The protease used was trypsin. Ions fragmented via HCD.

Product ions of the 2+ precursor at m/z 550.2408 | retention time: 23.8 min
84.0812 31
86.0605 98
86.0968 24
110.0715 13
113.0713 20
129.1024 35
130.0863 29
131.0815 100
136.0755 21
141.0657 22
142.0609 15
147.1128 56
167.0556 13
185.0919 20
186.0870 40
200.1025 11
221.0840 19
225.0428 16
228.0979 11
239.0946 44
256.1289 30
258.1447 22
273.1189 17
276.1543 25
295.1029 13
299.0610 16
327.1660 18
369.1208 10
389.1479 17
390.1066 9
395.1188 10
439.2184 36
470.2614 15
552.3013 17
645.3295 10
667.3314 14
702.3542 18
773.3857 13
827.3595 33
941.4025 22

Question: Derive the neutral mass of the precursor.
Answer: A neutral mass of 1098.467 Da follows from (m/z − 1.00728) × 2.

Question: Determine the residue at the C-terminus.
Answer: K = lysine.

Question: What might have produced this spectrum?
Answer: [+57.0215]-TNC[+57.0215]DLYEK - 0.90

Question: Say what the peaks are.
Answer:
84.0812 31 imm K-NH3
86.0605 98 unassigned
86.0968 24 imm L/I
110.0715 13 unassigned
113.0713 20 unassigned
129.1024 35 y1-H2O
130.0863 29 y1-NH3
131.0815 100 a1
136.0755 21 imm Y
141.0657 22 unassigned
142.0609 15 unassigned
147.1128 56 y1
167.0556 13 unassigned
185.0919 20 unassigned
186.0870 40 unassigned
200.1025 11 unassigned
221.0840 19 unassigned
225.0428 16 unassigned
228.0979 11 unassigned
239.0946 44 unassigned
256.1289 30 unassigned
258.1447 22 y2-H2O
273.1189 17 b2
276.1543 25 y2
295.1029 13 unassigned
299.0610 16 unassigned
327.1660 18 unassigned
369.1208 10 unassigned
389.1479 17 int. C[+57.0215]DL
390.1066 9 int. NC[+57.0215]D
395.1188 10 unassigned
439.2184 36 y3
470.2614 15 unassigned
552.3013 17 y4
645.3295 10 unassigned
667.3314 14 y5
702.3542 18 unassigned
773.3857 13 unassigned
827.3595 33 y6
941.4025 22 y7

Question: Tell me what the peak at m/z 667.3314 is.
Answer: Ion y5 is the peak at m/z 667.3314: the last 5 residues (DLYEK), charge 1+.

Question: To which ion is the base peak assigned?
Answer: At m/z 131.0815 the ion is a1, which denotes the first residue (T), charge 1+, minus CO.